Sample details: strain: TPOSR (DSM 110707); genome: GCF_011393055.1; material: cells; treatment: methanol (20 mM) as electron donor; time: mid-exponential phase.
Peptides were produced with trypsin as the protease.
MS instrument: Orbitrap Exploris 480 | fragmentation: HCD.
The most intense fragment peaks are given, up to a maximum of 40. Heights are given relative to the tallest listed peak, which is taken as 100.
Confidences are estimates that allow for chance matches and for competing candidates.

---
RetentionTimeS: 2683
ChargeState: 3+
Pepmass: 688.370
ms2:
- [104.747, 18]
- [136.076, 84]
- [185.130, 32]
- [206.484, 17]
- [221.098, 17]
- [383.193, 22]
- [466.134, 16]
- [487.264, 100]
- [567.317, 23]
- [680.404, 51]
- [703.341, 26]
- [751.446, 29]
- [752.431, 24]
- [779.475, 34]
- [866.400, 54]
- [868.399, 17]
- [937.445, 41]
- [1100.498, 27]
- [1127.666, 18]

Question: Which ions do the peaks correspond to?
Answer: 487.264: y4, 136.076: imm. Y, 866.400: y7, 680.404: b7, 937.445: y8, 185.130: b2, 751.446: b8, 1100.498: y9, 703.341: y6, 567.317: b6, 383.193: internal PVAD

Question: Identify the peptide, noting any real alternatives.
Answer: LAPVADIALVYAYTDPSQR 0.99

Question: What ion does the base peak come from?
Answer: The peak at m/z 487.264 belongs to y4, i.e. the last 4 residues (PSQR), charge 1+.

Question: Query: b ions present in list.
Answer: b2, b6, b7 and b8.

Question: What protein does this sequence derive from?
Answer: Glutaryl-CoA dehydrogenase (Non-decarboxylating) (SAMN02745219_00003, A0A1M6A4N6, Desulfofundulus thermosubterraneus), residues 159 to 177.